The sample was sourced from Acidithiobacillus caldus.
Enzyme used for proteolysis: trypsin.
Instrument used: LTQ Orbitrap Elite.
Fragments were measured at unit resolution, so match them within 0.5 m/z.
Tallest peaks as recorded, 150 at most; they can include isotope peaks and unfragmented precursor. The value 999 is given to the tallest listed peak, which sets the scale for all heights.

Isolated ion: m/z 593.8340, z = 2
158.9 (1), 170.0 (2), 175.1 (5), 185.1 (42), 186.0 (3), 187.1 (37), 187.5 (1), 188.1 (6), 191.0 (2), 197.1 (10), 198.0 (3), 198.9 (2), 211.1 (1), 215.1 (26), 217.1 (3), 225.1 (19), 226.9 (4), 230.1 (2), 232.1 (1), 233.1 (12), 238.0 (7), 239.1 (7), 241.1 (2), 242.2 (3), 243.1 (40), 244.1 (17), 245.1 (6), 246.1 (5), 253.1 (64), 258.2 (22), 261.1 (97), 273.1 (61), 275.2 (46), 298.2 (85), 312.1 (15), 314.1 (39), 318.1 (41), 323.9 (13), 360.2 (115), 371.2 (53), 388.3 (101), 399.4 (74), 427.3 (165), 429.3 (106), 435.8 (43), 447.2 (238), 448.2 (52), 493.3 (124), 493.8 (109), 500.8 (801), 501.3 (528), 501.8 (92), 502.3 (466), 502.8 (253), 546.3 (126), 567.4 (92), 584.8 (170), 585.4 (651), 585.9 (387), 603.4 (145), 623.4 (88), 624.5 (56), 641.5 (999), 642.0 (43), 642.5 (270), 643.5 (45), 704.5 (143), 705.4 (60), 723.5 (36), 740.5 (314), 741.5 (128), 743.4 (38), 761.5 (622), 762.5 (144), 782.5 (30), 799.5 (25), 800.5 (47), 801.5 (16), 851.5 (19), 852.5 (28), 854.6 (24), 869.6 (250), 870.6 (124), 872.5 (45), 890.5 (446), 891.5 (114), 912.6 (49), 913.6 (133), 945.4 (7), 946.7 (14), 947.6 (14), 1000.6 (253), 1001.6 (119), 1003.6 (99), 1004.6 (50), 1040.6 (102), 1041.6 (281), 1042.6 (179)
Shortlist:
#1 SVMEVPRLQK, 0.99
Modifications: none | Molecular formula: C51H91N15O15S | Monoisotopic mass: 1185.6540 Da | Share of listed intensity explained: 38% | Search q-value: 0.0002 | From protein: Large ribosomal subunit protein uL5 (rplE, A0A1E7YQZ6) | Organism: Acidithiobacillus caldus | Precursor neutral mass: 1185.653 Da | Residues whose order the peaks leave open: S1-V2, P6-R7
Peak labels: y5 641.5, y8 2+ 500.8, y6 740.5, y8 1000.6, y7 869.6, b4 447.2, precursor-H2O 2+ 584.8, y6 13C 741.5, b5 546.3, y7 13C 870.6, y8 13C 1001.6, b4-H2O 429.3, b9 1040.6, y3 388.3, y3-NH3 371.2, b4 13C 448.2, b8 912.6, y2 275.2, b3 318.1, b2 187.1, y6-NH3 723.5, b7-NH3 782.5, y7-NH3 852.5, b7 799.5, y2-NH3 258.2